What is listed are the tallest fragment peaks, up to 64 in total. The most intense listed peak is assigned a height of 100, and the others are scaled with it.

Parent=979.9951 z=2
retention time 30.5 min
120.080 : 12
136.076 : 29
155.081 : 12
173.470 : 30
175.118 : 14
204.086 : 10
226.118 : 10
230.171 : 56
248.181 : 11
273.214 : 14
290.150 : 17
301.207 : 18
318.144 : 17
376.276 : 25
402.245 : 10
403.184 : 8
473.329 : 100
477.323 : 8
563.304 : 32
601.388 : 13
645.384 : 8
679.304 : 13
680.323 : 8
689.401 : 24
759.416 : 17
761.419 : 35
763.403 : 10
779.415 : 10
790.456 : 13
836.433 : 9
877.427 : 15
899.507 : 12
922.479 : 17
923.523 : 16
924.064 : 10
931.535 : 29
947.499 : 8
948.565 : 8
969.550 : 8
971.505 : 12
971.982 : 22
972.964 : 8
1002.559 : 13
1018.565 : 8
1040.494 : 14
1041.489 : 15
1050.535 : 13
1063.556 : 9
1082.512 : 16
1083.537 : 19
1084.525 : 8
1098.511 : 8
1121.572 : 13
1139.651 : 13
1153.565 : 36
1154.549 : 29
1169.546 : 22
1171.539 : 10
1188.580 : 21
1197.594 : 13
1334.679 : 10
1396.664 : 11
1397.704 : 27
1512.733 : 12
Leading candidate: (tmt)-AFDAENYFIQENLR
Confidence: 90%
Modified residues: a TMT 6/10/11-plex tag on the N-terminus
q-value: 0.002
Precursor neutral mass: 1957.976 Da
Fragment ions: [(175.118, "y1"), (402.245, "y3"), (1396.664, "y11"), (301.207, "b1"), (563.304, "b3"), (877.427, "b6"), (1040.494, "b7"), (1169.546, "b8-18"), (273.214, "a1"), (120.080, "imm(F)"), (136.076, "imm(Y)"), (230.171, "tag ion"), (1041.489, "b7 13C")]

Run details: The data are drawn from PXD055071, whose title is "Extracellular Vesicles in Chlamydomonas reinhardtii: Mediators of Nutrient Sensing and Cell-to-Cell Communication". This sample is of Chlamydomonas reinhardtii origin. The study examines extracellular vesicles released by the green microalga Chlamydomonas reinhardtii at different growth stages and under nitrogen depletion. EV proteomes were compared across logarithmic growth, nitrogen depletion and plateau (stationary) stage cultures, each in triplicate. Conditions of this sample: material: extracellular vesicles from culture medium. Digestion protease: trypsin. Fragmentation by HCD; spectra measured on Orbitrap Fusion.